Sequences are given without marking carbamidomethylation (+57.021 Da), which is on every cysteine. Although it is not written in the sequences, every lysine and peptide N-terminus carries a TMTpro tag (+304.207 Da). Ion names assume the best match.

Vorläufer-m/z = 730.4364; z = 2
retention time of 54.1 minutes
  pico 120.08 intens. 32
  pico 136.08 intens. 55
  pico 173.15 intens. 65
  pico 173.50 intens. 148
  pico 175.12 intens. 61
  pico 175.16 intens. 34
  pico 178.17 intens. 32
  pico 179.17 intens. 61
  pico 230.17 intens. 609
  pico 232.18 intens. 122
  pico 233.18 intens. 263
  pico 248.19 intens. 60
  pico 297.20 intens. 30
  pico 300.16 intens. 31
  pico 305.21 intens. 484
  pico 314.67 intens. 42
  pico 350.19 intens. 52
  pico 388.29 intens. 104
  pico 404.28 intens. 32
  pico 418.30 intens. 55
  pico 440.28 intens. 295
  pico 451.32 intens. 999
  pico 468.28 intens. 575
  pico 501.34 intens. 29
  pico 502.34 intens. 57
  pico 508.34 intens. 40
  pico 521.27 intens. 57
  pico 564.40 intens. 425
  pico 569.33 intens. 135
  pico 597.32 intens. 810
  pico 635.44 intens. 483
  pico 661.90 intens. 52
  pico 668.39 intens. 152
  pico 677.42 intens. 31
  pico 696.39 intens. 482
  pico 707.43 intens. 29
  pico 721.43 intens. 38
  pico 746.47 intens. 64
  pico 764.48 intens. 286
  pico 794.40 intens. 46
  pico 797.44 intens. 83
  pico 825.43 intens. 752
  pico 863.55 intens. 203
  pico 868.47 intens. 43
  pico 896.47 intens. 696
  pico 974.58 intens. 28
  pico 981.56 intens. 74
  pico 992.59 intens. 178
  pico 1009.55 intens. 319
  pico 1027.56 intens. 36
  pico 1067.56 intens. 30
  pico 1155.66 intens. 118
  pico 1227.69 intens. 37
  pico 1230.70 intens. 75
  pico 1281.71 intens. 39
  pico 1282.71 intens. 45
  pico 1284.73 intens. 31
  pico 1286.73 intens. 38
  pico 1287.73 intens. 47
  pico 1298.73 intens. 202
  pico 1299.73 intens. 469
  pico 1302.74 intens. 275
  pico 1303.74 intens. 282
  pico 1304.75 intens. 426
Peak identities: 451.32 -> y1, 564.40 -> y2, 635.44 -> y3, 764.48 -> y4, 863.55 -> y5, 992.59 -> y6, 468.28 -> b1, 597.32 -> b2, 696.39 -> b3, 825.43 -> b4, 896.47 -> b5, 1009.55 -> b6, 746.47 -> y4-18, 974.58 -> y6-18, 440.28 -> a1, 569.33 -> a2, 668.39 -> a3, 797.44 -> a4, 868.47 -> a5, 981.56 -> a6, 721.43 -> precursor-18^2, 300.16 -> int VEA, 136.08 -> imm Y, 305.21 -> intact tag
Ranking:
  YEVEALK (prob. 0.99)
Molecular formula: C55[13C]14H112N10[15N]4O19
Monoisotopic mass: 1458.8579 Da
Mass error: +0.2 ppm
Explained intensity: 64%
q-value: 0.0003
From protein: Nuclear distribution protein nudE-like 1 (Ndel1, Q78PB6)
Position in protein: 74-80
Order taken from the database: none

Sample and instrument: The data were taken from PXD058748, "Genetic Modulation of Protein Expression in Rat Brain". Taxon: Rattus norvegicus. Experimental condition: material: whole brain. For digestion, trypsin was used. Acquired on Orbitrap Fusion with HCD.